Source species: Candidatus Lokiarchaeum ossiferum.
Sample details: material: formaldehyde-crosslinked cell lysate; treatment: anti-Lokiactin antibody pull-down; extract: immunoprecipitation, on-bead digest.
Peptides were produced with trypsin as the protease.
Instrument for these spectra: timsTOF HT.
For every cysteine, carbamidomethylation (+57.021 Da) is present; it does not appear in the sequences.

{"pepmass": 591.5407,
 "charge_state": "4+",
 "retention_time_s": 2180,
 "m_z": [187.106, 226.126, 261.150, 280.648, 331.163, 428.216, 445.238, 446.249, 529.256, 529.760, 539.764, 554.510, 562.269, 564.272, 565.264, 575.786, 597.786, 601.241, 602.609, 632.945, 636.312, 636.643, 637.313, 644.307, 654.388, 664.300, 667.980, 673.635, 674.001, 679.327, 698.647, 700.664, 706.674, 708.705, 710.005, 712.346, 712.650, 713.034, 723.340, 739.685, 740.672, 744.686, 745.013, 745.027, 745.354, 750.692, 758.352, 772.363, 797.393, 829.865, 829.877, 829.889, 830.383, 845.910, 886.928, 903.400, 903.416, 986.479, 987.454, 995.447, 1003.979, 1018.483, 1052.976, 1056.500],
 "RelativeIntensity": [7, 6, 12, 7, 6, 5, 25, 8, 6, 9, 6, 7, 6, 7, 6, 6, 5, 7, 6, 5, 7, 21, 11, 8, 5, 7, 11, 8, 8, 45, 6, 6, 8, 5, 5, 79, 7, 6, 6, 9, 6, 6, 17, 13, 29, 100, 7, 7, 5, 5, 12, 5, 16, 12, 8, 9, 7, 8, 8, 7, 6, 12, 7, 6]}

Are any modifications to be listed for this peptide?
No modifications to list.

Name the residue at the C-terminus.
The residue is lysine (K).

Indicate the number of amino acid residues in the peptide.
20 residues long.

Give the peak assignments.
y4 at 445.238, y8 at 986.479, y9²⁺ at 529.256, y10²⁺ at 597.786, y13²⁺ at 797.393, y16³⁺ at 636.312, y17²⁺ at 1018.483, y17³⁺ at 679.327, y18³⁺ at 712.346, y19³⁺ at 750.692, b19³⁺ at 739.685, y3-NH3 at 331.163, y4-NH3 at 428.216, b13-NH3²⁺ at 745.354

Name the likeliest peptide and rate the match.
#1 IDVEEALRENHAEQHFPSNK	very high, 99%

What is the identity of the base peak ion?
m/z 750.692: y19³⁺, the last 19 residues (DVEEALRENHAEQHFPSNK), charge 3+.